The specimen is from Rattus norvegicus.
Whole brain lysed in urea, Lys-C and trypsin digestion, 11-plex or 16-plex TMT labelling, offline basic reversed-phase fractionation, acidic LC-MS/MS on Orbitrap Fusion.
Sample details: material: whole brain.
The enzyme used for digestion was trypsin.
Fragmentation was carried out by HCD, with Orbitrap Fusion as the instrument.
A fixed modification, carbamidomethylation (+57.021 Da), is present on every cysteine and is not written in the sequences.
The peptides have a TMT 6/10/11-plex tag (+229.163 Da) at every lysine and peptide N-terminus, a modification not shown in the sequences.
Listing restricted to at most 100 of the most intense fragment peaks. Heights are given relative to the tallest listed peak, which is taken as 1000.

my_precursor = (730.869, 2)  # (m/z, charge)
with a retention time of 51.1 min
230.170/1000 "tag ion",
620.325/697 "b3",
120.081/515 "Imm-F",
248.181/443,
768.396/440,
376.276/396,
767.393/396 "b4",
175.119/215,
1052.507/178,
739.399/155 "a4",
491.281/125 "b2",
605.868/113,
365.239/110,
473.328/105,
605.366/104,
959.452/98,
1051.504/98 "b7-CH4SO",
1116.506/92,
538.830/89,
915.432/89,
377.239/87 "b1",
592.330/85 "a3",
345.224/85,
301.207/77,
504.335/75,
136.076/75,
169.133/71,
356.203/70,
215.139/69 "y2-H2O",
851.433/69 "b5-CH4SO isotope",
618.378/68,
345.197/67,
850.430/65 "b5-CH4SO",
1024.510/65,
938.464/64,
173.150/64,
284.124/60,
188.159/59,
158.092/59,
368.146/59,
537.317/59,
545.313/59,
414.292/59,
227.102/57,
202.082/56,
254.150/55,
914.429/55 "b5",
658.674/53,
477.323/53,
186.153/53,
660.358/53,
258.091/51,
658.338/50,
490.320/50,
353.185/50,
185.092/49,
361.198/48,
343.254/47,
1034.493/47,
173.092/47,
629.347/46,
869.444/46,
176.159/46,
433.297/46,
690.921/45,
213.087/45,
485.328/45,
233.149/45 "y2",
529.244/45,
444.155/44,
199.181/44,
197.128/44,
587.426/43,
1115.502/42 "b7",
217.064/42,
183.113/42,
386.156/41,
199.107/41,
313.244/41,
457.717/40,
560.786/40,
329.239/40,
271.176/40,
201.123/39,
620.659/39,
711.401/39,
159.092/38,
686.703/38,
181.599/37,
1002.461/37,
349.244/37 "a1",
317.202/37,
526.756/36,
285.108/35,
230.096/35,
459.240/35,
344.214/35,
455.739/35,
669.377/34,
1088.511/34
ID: FNEFM[+15.9949]SNILT
Probability correct: 0.99
Modifications: oxidation on M5
Formula: C63[13C]4H102N13[15N]O20S
Share of listed intensity explained: 37%
Cleavages seen: 7 of 9
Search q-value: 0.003
Protein match: Phosphatidylinositol 5-phosphate 4-kinase type-2 beta (Pip4k2b, O88377)
Observed mass: 1459.723 Da
Residues whose order the peaks leave open: S6-N7, L9-T10